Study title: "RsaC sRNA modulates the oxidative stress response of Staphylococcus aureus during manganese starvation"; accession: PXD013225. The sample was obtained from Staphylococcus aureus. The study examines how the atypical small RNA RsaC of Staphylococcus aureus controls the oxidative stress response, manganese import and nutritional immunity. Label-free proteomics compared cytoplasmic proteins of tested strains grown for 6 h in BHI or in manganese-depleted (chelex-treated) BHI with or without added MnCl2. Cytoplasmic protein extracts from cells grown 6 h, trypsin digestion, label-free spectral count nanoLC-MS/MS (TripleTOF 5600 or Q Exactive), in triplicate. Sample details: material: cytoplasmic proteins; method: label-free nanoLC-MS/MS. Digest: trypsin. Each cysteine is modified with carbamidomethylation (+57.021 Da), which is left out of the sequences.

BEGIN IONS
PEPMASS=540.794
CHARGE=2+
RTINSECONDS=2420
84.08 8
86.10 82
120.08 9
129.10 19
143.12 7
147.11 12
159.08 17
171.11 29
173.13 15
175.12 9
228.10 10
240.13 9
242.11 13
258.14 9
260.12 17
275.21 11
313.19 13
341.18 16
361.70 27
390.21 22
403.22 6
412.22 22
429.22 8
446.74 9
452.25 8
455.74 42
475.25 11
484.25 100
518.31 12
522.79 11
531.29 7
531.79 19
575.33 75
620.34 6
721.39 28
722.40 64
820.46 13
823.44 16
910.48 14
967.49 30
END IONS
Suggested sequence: IGSTFGKTNR [0.99]
Theoretical neutral mass: 1079.5724 Da; Explained intensity: 76%; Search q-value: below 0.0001; Measured neutral mass: 1079.573 Da
Matched peaks:
Imm-K-NH3 84.08
Imm-L/I 86.10
Imm-F 120.08
a2 143.12
b2 171.11
y1 175.12
b3-H2O 240.13
b3 258.14
b4-H2O 341.18
y6(2+) 361.70
y3 390.21
y7-H2O(2+) 403.22
y7(2+) 412.22
y8-H2O(2+) 446.74
y8(2+) 455.74
y9-H2O(2+) 475.25
y9(2+) 484.25
y4 518.31
parent-H2O(2+) 531.79
y5 575.33
y6 722.40
y7 823.44
y8 910.48
y9 967.49